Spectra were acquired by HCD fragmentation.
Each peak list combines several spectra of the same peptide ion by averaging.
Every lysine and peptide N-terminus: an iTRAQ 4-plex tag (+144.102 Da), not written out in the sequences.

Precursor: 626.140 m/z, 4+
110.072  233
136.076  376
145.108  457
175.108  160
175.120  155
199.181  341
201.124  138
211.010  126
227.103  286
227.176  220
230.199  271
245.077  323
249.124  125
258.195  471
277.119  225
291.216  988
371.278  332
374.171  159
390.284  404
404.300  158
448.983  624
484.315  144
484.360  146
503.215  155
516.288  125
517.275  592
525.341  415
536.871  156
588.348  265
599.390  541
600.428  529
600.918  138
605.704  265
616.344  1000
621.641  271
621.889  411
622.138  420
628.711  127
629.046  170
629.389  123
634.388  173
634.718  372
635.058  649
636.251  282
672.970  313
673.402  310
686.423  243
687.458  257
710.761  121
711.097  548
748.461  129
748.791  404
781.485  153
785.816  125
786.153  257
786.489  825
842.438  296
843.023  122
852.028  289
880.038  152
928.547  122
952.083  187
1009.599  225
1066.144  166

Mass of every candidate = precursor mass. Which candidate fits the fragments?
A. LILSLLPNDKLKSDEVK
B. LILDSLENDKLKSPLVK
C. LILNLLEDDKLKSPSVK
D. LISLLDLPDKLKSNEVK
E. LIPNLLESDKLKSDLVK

Choice B, LILDSLENDKLKSPLVK.

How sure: very high, 99%
Annotation: 291.216 = y1, 635.058 = y13^3, 448.983 = y8^3, 711.097 = y15^3, 599.390 = b4, 600.428 = y4, 258.195 = b1, 145.108 = tag ion, 622.138 = precursor-NH3^4 isotope, 525.341 = y10^3, 621.889 = precursor-NH3^4, 748.791 = y16^3, 390.284 = y2, 634.718 = b13^3, 199.181 = int. IL-CO, 371.278 = b2, 672.970 = y8^2, 673.402 = y14^3, 852.028 = y11^2, 621.641 = precursor-H2O^4, 230.199 = a1, 605.704 = b12^3, 687.458 = y5, 686.423 = b5, 1009.599 = y14^2, 227.176 = int. IL, 952.083 = y13^2, 1066.144 = y15^2, 536.871 = y7^2, 484.360 = b3, 201.124 = int. SL, 843.023 = y11-H2O^2, 928.547 = b7